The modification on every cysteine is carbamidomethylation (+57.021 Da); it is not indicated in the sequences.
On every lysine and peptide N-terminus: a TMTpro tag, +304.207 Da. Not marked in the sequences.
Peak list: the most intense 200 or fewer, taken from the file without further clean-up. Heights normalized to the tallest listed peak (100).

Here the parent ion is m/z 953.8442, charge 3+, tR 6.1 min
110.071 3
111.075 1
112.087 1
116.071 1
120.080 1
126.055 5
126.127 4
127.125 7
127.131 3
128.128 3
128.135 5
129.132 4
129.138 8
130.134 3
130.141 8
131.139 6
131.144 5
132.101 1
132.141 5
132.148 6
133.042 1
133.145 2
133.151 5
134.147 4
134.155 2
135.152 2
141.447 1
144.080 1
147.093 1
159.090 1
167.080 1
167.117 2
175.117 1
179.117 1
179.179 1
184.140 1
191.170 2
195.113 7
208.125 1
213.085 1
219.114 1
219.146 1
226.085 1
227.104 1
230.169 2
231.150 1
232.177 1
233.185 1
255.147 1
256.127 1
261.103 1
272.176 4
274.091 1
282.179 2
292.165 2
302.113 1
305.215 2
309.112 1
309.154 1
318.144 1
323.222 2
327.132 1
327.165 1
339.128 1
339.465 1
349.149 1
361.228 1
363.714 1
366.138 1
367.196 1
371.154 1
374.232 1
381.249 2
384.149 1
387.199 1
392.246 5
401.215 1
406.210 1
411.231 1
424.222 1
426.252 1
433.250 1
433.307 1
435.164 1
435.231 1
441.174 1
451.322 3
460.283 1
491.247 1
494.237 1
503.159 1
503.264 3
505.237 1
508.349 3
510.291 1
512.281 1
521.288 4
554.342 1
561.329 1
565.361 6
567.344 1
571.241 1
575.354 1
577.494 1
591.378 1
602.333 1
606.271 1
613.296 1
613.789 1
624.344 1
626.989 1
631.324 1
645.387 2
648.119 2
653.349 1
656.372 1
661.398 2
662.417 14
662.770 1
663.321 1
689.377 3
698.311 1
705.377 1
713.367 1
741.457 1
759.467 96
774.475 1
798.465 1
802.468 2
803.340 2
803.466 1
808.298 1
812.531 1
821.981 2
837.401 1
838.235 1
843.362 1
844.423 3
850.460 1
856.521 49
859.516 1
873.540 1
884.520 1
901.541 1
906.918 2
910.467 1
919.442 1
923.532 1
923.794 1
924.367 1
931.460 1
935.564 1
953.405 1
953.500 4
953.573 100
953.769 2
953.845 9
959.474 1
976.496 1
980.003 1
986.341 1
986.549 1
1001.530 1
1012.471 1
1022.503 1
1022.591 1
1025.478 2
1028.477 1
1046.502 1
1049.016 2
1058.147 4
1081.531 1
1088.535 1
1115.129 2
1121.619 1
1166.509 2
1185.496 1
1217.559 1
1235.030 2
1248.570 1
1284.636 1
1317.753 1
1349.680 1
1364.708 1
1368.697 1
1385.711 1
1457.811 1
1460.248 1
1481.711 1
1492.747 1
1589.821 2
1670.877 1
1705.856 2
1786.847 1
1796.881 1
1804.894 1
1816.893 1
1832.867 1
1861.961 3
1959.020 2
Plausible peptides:
  SEPALVPPKDEEAAVSTEEPR, 90%
Mods: only the fixed ones; Molecular formula: C112[13C]14H205N27[15N]4O43; Precursor error: -1.8 ppm; Share of listed intensity explained: 24%; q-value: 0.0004; Source protein: Protein prenyltransferase alpha subunit repeat-containing protein 1 (PTAR1, Q7Z6K3); Taxon: Homo sapiens; Measured neutral mass: 2858.511 Da
Peak assignments: Imm-R-NH3 = 112.09, reporter ion = 126.13, reporter ion = 127.13, reporter ion = 127.13, reporter ion = 128.13, reporter ion = 128.14, reporter ion = 129.13, reporter ion = 129.14, reporter ion = 130.13, reporter ion = 130.14, reporter ion = 131.14, reporter ion = 131.14, reporter ion = 132.14, reporter ion = 132.15, reporter ion = 133.15, reporter ion = 133.15, reporter ion = 134.15, reporter ion = 134.16, reporter ion = 135.15, y1 = 175.12, y2-NH3 = 255.15, y2 = 272.18, cleaved tag = 305.22, b1 = 392.25, y3 = 401.22, b2 = 521.29, y5-H2O = 613.30, b4 = 689.38, a5 = 774.48, b5 = 802.47, b5 13C = 803.47, b10++ = 821.98, a6 = 873.54, b6 = 901.54, precursor+++ = 953.85, y9 = 959.47, y15++ = 980.00, b13++ = 986.55, y10 = 1088.54, b16++ = 1115.13, y18++ = 1121.62, y11 = 1217.56, y14 = 1861.96, y15 = 1959.02

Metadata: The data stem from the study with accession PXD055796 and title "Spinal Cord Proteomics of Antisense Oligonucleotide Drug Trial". Organism: Homo sapiens. The sample: run type: fraction series; material: spinal cord tissue; extract: high-pH reversed-phase peptide fraction; fraction: 54. Enzyme: trypsin. The measurements used Orbitrap Astral as the mass spectrometer and HCD for fragmentation.